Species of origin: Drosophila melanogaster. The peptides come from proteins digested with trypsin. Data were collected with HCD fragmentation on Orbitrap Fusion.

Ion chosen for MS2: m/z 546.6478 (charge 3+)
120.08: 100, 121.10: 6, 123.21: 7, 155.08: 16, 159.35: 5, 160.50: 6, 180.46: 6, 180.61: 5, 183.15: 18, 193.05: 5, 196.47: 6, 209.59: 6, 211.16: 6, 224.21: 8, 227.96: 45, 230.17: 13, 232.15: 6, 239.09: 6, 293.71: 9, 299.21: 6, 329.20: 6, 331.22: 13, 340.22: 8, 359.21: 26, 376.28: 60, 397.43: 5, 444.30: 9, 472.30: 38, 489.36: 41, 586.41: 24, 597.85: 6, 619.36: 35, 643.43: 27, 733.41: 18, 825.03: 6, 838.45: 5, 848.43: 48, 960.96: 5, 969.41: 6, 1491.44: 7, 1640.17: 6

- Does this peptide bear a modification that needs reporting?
  Yes. What should be reported: a TMT 6/10/11-plex tag on the N-terminus and a TMT 6/10/11-plex tag on K10.

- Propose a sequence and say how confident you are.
    (+229.16)-ELFNDFGPIK(+229.16) (almost certain)

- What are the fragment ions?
  120.08 imm(F), 155.08 int. GP, 230.17 intact tag, 293.71 y3 2+, 331.22 a1, 359.21 b1, 376.28 y1, 444.30 a2, 472.30 b2, 489.36 y2, 586.41 y3, 619.36 b3, 643.43 y4, 733.41 b4, 848.43 b5

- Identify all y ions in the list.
  y1, y2, y3 and y4.

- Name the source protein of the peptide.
  LD24793p (Ref1, Q9V3E7), residues 127 to 136.

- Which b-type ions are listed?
  b1, b2, b3, b4 and b5.